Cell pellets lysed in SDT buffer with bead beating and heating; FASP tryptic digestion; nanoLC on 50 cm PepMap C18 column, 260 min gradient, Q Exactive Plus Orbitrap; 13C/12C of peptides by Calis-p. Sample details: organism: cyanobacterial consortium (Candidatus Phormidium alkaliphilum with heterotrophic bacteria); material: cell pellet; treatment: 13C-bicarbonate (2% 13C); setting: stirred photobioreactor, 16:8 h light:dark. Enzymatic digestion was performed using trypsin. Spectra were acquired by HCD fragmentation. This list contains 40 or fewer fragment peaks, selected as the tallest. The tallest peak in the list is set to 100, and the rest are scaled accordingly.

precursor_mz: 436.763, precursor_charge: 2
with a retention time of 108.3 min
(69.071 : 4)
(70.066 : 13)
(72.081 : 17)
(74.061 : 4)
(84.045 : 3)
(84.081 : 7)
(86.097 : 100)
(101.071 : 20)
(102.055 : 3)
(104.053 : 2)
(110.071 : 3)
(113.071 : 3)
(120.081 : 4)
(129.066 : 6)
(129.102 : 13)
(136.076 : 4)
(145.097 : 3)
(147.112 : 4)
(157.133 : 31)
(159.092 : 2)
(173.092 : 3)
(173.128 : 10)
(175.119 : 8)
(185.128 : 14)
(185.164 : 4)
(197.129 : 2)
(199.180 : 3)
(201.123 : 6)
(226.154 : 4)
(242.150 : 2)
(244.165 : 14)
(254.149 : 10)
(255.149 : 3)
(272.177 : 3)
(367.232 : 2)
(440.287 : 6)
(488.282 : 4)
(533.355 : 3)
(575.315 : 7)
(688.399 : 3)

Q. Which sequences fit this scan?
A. ALLSALER
How sure: 0.99

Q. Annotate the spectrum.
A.
* 86.097 = immonium L/I
* 157.133 = a2
* 185.128 = b2
* 173.128 = int LS-CO
* 175.119 = y1
* 575.315 = y5
* 201.123 = int LS
* 488.282 = y4
* 84.045 = immonium E-H2O
* 688.399 = y6
* 102.055 = immonium E
* 367.232 = b4-H2O